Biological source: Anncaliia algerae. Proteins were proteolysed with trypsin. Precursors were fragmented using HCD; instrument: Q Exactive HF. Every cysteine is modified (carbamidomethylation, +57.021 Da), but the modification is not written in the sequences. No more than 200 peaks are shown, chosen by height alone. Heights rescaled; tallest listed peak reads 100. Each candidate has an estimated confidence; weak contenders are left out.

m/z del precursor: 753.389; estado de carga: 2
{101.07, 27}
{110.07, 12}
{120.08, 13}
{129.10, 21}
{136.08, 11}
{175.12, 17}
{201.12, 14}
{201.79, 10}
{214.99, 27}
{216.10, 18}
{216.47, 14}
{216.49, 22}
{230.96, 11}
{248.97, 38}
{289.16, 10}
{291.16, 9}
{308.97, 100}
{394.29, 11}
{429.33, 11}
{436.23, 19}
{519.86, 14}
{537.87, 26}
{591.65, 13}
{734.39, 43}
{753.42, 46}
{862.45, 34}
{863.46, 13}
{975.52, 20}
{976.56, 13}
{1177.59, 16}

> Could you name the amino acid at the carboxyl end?
Arginine (R).

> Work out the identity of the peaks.
y1+ +R 175.12
y2+ +N 289.16
y3+ +F 436.23
y6+ +GQI 734.39
y7+ +Q 862.45
y8+ +I 975.52
y10+ +SD 1177.59
b2+ +IS 201.12
immonium Q 101.07
immonium F 120.08

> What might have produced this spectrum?
ISQSDIQGQIFNR
Confidence in the match: near certain, 99%